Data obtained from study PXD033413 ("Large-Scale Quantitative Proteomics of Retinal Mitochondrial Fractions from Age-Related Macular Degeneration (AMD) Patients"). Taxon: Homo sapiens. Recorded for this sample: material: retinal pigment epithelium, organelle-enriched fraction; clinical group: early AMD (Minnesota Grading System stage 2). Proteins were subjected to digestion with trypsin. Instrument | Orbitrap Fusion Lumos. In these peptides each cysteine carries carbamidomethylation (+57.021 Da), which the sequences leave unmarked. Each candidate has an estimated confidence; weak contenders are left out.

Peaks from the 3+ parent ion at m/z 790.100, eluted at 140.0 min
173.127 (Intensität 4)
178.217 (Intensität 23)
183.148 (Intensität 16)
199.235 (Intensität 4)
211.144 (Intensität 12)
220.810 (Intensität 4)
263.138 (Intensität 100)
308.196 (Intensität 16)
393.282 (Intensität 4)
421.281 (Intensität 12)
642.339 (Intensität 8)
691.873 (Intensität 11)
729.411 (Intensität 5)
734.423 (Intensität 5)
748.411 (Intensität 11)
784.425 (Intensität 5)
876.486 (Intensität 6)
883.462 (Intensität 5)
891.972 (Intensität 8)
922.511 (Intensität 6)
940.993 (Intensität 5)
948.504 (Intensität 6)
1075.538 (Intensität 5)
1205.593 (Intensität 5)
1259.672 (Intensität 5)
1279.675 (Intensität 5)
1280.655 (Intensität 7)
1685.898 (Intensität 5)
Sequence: LPPLPSLTSQPHQVLASEPIPF
Match probability: 90%
Formula: C111H174N26O31
Share of listed intensity explained: 59%
Protein match: Ragulator complex protein LAMTOR1 (LAMTOR1, Q6IAA8)
Residues: 105-126
Protein's organism: Homo sapiens
Termini: one end was not made by the enzyme
Matched peaks: 263.138 [y2], 211.144 [b2], 308.196 [b3], 421.281 [b4], 748.411 [b14^2+], 948.504 [b18^2+], 183.148 [a2], 393.282 [a4], 784.425 [precursor-NH3^3+]